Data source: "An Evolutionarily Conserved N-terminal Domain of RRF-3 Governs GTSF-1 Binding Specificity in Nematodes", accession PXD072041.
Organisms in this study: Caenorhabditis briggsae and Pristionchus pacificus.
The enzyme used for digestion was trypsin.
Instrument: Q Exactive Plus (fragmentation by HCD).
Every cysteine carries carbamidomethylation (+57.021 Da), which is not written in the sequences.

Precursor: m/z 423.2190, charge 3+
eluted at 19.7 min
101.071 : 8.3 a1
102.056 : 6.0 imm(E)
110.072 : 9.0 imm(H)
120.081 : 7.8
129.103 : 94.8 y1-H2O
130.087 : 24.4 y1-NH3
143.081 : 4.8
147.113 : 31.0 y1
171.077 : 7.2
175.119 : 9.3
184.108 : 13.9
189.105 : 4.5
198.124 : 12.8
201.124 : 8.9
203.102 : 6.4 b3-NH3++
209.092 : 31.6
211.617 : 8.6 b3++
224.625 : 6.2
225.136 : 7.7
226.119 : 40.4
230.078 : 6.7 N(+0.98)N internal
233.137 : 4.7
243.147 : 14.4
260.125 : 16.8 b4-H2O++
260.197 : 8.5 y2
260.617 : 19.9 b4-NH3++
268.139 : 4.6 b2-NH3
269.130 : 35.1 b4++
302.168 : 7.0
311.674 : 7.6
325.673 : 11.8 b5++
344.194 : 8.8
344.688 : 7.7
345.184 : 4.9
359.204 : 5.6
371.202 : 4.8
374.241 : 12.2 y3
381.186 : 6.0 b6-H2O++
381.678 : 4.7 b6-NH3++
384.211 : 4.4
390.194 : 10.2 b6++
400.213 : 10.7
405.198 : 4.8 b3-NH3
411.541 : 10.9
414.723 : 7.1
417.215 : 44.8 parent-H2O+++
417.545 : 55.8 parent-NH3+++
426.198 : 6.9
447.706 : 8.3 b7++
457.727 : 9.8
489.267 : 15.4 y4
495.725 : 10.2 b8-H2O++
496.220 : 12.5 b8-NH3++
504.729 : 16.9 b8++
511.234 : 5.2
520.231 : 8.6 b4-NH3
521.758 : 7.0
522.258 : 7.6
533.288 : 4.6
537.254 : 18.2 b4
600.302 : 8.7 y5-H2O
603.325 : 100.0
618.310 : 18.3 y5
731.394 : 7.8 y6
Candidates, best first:
1. QRHDLEN(+0.98)NLK (98%)
Molecular formula: C52H86N18O19
Mass error: +2.8 ppm
Intensity explained: 58%
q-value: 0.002
Measured neutral mass: 1266.635 Da
Residues the ladder does not order: Q1-H3